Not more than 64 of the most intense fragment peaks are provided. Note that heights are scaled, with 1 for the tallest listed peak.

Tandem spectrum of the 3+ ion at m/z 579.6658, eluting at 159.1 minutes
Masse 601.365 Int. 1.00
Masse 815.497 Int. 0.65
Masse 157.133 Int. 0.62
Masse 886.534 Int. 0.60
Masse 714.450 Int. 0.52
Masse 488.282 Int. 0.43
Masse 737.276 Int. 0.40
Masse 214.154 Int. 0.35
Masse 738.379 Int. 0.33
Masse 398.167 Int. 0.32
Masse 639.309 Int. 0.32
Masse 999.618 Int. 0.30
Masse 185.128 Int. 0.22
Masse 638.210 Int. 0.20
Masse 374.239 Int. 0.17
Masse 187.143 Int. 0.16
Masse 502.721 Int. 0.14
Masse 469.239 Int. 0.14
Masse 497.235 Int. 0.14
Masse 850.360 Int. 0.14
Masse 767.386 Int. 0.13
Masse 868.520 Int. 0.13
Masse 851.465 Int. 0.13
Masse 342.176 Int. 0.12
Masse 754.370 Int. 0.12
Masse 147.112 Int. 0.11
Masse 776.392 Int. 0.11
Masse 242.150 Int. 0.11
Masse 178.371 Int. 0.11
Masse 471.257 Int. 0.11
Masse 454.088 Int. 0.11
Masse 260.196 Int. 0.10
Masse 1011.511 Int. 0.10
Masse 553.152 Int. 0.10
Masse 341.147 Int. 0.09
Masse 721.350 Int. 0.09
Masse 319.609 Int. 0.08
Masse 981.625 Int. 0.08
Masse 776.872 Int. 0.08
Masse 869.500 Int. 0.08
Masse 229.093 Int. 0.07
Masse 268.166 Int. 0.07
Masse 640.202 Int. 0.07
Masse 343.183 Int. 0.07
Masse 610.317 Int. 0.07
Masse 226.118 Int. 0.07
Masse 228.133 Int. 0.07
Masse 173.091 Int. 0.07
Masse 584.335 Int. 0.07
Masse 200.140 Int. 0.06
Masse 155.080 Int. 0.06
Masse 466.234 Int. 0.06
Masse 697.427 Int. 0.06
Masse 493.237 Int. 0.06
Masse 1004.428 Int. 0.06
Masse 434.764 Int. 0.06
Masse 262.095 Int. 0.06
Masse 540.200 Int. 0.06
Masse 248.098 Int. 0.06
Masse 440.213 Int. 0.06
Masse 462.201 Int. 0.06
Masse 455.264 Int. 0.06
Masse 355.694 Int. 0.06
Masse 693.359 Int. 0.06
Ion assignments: 601.365 [y5], 815.497 [y7], 157.133 [a2], 886.534 [y8], 714.450 [y6], 488.282 [y4], 214.154 [a3], 738.379 [b7], 398.167 [int. PQD(cam)], 639.309 [b6], 999.618 [y9], 185.128 [b2], 374.239 [y3], 497.235 [int. PQD(cam)V], 868.520 [y8-H2O], 851.465 [b8], 342.176 [int. LNN], 147.112 [y1], 242.150 [b3], 471.257 [y4-NH3], 260.196 [y2], 721.350 [b7-NH3], 869.500 [y8-NH3], 229.093 [int. NN], 268.166 [int. IGP], 610.317 [int. PQD(cam)VL], 226.118 [int. PQ], 228.133 [int. LN], 173.091 [int. AT], 584.335 [y5-NH3], 200.140 [int. LN-CO], 155.080 [int. GP], 697.427 [y6-NH3], 434.764 [y8-H2O²⁺], 455.264 [int. LLNN]
Proposed sequence: AIGPQD(cam)VLATLLNNLK (0.30); or (cam)-AIGPQDVLATLLNNLK (0.05)
Positional isomers that this scan does not fully resolve.

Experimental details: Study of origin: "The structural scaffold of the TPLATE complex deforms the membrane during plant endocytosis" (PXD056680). Species of origin: Arabidopsis thaliana. Digestion of the proteins employed trypsin.